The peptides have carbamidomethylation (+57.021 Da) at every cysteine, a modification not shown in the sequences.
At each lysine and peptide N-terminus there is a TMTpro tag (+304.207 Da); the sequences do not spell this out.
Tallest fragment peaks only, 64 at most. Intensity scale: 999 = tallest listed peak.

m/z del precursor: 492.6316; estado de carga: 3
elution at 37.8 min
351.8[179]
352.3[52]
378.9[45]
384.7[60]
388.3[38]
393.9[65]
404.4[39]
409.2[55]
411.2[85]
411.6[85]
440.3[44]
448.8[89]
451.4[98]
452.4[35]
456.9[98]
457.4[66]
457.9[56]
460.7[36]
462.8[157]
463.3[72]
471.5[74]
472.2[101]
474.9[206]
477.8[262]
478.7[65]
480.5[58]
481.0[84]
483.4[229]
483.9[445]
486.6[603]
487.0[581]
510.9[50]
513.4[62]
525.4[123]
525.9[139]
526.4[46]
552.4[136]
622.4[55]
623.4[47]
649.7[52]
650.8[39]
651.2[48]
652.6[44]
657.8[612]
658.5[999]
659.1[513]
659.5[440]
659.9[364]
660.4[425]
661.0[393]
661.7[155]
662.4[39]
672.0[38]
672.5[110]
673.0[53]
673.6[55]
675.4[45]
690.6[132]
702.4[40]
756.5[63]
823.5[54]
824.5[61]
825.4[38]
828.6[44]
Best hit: VAQSPHTK
Certainty: 95%
Modified residues: only the fixed ones
Calculated mass: 1474.8753 Da
Precursor mass error: -1.6 ppm
Explained intensity: 14%
Cleavages seen: 4 of 7
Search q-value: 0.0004
Protein: Rac GTPase-activating protein 1 (RACGAP1, Q9H0H5)
Residues: 483-490
Observed mass: 1474.873 Da
Stretches of unproven order: A2-S4, P5-H6
Interpreted peaks: b1 at 404.4; y1 at 451.4; y1 iso1 at 452.4; b6(2+) at 462.8; p-H2O(3+) at 486.6; y2 at 552.4; y3-NH3 or b4-H2O at 672.5; b4 at 690.6

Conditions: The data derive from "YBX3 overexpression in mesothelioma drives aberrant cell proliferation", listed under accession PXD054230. Species sampled: Homo sapiens. The digest was prepared with trypsin. MS/MS on Orbitrap Fusion Lumos, fragmentation by CID. MS2 resolution: low (0.5 m/z tolerance).